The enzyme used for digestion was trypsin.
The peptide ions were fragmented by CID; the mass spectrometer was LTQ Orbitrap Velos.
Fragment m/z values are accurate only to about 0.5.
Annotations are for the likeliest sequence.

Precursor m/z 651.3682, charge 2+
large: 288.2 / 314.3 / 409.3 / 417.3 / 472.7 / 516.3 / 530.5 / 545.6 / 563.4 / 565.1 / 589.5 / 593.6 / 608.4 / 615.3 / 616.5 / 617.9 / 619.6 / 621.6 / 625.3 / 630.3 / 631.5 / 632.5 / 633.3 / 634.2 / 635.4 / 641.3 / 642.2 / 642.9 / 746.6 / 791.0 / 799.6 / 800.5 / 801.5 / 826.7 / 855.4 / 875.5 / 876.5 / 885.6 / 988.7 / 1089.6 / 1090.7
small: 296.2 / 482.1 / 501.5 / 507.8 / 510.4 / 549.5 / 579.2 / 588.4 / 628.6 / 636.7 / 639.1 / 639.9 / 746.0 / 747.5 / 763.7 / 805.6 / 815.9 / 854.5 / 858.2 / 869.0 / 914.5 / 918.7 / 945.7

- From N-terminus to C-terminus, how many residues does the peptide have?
  11 amino acid residues.

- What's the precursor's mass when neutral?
  Subtract 1.00728 from the m/z and multiply the result by 2: 1300.722 Da.

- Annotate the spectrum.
  288.2  y2
296.2  b3-H2O
314.3  b3
409.3  b4-H2O
417.3  y3
530.5  y4
545.6  y9^2
631.5  y5
642.2  prec-H2O^2
746.6  y6
747.5  y6 iso1
875.5  y7
876.5  y7 iso1
885.6  b8
988.7  y8
1089.6  y9
1090.7  y9 iso1

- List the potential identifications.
  VITIEDTLELR, probability 0.99

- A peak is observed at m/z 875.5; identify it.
  The signal at m/z 875.5 corresponds to y7, namely the last 7 residues (EDTLELR), charge 1+.